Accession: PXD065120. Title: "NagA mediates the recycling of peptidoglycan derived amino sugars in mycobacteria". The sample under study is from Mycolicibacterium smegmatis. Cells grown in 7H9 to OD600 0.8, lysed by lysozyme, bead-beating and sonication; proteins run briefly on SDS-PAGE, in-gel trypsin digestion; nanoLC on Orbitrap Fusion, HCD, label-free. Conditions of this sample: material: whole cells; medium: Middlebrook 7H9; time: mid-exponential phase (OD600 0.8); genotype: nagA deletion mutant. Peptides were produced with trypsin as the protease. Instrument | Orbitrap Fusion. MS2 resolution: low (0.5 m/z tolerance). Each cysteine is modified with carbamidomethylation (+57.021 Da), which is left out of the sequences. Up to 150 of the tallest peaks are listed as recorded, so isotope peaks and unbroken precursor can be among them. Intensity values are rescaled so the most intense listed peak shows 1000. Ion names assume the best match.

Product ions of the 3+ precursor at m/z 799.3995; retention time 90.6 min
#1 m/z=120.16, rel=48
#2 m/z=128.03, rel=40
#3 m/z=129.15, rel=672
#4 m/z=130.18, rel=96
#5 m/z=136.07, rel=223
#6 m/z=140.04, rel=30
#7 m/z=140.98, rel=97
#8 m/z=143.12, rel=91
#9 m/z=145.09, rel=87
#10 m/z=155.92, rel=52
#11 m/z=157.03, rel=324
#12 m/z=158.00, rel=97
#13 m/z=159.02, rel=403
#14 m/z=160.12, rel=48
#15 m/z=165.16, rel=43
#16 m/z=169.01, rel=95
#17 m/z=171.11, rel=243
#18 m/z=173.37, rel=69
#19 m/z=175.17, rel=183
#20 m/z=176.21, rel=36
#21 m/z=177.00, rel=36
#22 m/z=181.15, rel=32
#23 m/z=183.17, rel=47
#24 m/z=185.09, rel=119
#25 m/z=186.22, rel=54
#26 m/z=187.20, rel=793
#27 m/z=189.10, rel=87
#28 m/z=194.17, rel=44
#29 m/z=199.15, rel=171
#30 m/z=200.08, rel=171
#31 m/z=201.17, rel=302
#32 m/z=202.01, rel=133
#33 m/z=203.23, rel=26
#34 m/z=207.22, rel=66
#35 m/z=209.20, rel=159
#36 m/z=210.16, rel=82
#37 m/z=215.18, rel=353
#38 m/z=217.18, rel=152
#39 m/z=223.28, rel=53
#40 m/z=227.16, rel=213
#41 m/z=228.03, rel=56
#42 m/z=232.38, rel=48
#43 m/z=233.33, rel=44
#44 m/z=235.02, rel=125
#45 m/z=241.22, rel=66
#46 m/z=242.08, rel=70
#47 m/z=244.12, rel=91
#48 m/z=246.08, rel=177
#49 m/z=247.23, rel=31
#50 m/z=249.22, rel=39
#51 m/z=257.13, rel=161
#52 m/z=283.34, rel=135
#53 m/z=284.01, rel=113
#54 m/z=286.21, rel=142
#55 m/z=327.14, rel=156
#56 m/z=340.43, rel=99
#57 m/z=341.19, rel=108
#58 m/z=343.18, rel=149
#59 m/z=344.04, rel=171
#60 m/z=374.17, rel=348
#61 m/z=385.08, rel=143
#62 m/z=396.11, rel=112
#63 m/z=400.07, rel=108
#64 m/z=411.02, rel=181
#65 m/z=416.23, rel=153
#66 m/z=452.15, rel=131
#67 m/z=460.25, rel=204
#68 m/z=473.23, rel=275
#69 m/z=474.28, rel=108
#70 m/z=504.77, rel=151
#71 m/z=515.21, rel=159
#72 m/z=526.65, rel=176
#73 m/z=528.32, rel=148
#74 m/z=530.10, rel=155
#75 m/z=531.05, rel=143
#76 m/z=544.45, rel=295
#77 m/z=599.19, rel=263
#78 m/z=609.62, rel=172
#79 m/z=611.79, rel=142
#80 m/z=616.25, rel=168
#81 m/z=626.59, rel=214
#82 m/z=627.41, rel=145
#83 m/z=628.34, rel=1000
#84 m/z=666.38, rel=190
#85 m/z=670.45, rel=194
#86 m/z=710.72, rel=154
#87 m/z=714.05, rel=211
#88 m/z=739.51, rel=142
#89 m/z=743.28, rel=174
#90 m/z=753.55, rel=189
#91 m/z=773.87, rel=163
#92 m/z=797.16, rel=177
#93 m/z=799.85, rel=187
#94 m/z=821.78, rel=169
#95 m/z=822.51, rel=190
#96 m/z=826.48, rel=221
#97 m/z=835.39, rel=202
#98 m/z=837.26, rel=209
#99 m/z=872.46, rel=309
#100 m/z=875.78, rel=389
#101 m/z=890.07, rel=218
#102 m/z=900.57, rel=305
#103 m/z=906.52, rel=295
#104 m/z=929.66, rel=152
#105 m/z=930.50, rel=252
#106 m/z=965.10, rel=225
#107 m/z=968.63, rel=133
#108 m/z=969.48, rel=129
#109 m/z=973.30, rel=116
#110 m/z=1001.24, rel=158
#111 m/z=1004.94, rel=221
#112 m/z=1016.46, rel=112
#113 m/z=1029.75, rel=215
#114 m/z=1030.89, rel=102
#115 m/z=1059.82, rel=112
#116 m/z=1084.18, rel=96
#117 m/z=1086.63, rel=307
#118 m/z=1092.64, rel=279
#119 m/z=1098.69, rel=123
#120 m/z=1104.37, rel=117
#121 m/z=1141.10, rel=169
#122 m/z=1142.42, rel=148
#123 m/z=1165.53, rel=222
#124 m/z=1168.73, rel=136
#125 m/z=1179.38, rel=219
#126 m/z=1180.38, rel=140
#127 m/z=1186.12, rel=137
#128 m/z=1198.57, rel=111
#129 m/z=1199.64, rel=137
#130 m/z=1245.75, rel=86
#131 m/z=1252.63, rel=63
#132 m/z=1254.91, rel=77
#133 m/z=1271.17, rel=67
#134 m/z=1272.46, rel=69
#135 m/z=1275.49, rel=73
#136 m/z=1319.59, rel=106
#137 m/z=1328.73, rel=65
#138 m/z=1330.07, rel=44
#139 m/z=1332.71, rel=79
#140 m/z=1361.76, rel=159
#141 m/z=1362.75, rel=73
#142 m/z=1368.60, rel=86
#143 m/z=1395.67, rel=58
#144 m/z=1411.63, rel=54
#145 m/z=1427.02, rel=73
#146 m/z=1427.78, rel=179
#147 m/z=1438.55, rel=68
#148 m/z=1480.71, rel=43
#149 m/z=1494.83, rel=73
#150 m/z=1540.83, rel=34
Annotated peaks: 136.07 imm(Y), 140.98 b2-H2O, 157.03 y1-H2O, 175.17 y1, 187.20 b4(2+), 244.12 a3, 246.08 y2, 374.17 y3, 473.23 y4, 826.48 y16(2+), 835.39 y7, 906.52 y8
Rank 1: ASLTTLASAWGGTGSEAYQAVQAR
Confidence in the match: 99%
PTMs: none
Chemical formula: C103H162N30O36
Calculated monoisotopic mass: 2395.1768 Da
Intensity explained: 14%
Measured neutral mass: 2395.177 Da
Stretches of unproven order: A1-T4, T5-S8, A9-E16, Y18-A20